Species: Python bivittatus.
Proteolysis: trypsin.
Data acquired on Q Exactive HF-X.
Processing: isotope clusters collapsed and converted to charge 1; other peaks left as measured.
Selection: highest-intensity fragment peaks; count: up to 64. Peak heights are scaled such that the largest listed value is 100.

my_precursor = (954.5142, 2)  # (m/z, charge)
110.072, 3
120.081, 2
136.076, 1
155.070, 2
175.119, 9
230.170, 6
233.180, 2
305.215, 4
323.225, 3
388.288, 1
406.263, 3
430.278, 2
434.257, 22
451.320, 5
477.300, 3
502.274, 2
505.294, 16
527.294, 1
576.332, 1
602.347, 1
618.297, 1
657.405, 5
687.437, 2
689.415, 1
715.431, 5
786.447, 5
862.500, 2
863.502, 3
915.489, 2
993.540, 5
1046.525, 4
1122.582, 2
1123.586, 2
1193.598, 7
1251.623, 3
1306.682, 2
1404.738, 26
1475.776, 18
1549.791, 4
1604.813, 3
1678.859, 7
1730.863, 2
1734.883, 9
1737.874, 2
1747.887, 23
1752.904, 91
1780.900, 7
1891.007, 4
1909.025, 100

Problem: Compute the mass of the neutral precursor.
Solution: The value is 1907.014 Da, the product of (m/z − 1.00728) and 2.

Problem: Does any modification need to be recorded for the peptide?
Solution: Yes. Reportable: a TMTpro tag on the N-terminus.

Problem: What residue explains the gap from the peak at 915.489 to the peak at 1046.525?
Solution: The spacing of 131.036 matches methionine (M), whose residue mass is 131.040.

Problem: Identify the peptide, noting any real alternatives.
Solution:
  [TMTpro]-EAPIFMEELNAALR [99%]

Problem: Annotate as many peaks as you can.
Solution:
imm F: 120.081
y1: 175.119
tag ion: 305.215
a1: 406.263
y4: 430.278
b1: 434.257
a2: 477.300
b2: 505.294
y5-NH3: 527.294
b3: 602.347
int(PIFME): 618.297
y6: 657.405
a4: 687.437
b4: 715.431
y7: 786.447
b5: 862.500
b5 isotope: 863.502
y8: 915.489
b6: 993.540
y9: 1046.525
b7: 1122.582
b7 isotope: 1123.586
y10: 1193.598
b8: 1251.623
y11: 1306.682
b11: 1549.791

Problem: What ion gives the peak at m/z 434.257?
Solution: The ion observed at m/z 434.257 is b1. It represents the first residue (E), charge 1+.

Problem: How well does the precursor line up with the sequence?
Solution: We calculate m/z 954.5146, so the error is -0.5 ppm.

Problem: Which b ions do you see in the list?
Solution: b1, b2, b3, b4, b5, b6, b7, b8 and b11.

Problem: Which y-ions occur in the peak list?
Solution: y1, y4, y6, y7, y8, y9, y10 and y11.